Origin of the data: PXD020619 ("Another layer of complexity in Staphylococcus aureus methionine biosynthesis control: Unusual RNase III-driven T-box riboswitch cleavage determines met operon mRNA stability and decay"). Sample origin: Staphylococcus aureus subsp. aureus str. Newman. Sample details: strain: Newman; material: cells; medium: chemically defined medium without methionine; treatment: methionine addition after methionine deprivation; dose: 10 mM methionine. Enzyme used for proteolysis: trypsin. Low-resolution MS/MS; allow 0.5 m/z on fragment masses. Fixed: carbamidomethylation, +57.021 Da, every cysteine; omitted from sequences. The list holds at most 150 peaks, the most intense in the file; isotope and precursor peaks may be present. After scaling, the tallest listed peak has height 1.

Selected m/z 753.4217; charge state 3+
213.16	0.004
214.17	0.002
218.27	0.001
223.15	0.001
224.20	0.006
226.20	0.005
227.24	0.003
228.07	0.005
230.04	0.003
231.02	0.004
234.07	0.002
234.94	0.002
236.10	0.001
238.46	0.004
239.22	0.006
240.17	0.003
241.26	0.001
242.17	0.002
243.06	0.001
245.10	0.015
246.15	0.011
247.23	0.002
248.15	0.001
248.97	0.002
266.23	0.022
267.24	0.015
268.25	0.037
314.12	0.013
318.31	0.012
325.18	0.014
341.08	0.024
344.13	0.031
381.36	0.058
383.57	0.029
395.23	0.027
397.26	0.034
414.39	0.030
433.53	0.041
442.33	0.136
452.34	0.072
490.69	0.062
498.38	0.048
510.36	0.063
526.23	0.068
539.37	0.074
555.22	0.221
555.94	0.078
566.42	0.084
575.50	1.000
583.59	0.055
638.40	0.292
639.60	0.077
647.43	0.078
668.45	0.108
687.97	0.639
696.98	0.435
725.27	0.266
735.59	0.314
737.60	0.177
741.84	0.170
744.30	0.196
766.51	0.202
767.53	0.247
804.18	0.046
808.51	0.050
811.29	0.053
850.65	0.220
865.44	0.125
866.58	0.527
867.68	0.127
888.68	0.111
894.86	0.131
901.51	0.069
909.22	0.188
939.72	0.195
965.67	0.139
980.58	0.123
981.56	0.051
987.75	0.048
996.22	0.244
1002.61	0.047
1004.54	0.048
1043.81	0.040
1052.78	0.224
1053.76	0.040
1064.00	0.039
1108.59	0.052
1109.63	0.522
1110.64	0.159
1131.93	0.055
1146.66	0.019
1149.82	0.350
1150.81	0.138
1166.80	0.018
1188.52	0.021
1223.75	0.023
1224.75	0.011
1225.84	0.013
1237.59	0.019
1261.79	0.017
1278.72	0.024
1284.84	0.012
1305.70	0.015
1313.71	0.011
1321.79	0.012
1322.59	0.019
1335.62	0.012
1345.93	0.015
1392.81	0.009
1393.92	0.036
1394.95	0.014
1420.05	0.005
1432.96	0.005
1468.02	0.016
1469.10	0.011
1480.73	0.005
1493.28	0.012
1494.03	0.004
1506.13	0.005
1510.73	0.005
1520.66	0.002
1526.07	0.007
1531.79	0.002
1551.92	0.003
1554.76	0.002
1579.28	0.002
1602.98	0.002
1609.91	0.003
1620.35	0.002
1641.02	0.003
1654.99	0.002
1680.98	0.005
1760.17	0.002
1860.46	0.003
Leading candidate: R(+10)FQPVQVDEPSVVDTVAILK(+8), probability 0.99
Modified residues: a heavy SILAC label on R1 and a heavy SILAC label on K20 | Mass error: -0.2 ppm | Backbone bonds with an ion: 14 of 19 | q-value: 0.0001 | Protein: ATP-dependent Clp protease ATP-binding subunit ClpC (clpC, Q99W78) | Residues: 333-352 | Taxon: Staphylococcus aureus | Residues the ladder does not order: R1-Q3, P10-S11, T15-V16, L19-K20
Matched peaks: y2 = 268.25, y3 = 381.36, y4 = 452.34, y7 = 767.53, y8 = 866.58, y9 = 965.67, y11 = 1149.82, y11^2 = 575.50, y12 = 1278.72, y13 = 1393.92, y15^2 = 811.29, y17^2 = 909.22, b3 = 442.33, b4 = 539.37, b5 = 638.40, b6 = 766.51, b7 = 865.44, b7^2 = 433.53, b8 = 980.58, b9 = 1109.63, b9^2 = 555.22, b11^2 = 647.43, b12^2 = 696.98, b14^2 = 804.18, b17^2 = 939.72, b18^2 = 996.22, y11-H2O^2 = 566.42, b12-H2O^2 = 687.97, b13-H2O^2 = 737.60, b19-H2O^2 = 1043.81, a3 = 414.39, y10 or b19^2 = 1052.78, b5+i = 639.60, y8+i = 867.68, b8+i = 981.56, b9+i = 1110.64, y11+i = 1150.81, y13+i = 1394.95